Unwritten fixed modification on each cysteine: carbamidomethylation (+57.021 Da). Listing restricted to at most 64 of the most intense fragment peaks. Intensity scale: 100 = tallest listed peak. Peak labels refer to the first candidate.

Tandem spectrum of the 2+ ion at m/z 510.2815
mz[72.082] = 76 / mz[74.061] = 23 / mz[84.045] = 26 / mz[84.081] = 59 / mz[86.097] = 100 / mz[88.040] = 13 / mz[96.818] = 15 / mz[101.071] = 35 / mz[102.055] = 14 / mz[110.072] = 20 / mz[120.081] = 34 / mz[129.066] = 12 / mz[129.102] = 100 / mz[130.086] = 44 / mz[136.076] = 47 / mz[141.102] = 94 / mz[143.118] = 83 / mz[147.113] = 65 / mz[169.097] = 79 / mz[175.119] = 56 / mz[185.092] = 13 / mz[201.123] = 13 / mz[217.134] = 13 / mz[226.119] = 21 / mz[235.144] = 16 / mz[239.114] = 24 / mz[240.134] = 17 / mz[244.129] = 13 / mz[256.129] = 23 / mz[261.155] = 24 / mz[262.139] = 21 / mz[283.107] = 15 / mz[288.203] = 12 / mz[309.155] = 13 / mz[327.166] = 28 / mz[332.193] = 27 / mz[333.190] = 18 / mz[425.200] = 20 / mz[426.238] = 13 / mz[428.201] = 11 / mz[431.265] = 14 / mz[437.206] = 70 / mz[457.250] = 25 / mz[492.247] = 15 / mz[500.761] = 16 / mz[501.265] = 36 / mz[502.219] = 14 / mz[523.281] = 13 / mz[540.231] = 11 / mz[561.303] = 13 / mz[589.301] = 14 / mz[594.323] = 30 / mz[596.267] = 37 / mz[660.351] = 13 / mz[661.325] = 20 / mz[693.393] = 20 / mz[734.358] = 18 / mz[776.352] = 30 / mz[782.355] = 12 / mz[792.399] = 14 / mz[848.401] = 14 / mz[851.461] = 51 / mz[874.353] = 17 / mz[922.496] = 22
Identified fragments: 147.113 y1 | 261.155 y2 | 332.193 y3 | 431.265 y4 | 594.323 y5 | 693.393 y6 | 851.461 y8 | 922.496 y9 | 169.097 b2 | 256.129 b3 | 327.166 b4 | 426.238 b5 | 589.301 b6 | 129.102 y1-H2O | 130.086 y1-NH3 | 244.129 y2-NH3 | 309.155 b4-H2O | 141.102 a2 | 561.303 a6 | 72.082 imm(V) | 84.081 imm(K-NH3) | 136.076 imm(Y)
Ranked matches:
- PASAVYVANK	99%
Matched intensity: 46%
Backbone bonds with an ion: 9 of 9
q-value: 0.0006
Peptide ends: one end was not made by the enzyme
Stretches of unproven order: none

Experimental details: Sample details: organism: Synechococcus; treatment: uninfected. Digestion enzyme: trypsin. Instrument used: Q Exactive. Fragmentation used: HCD.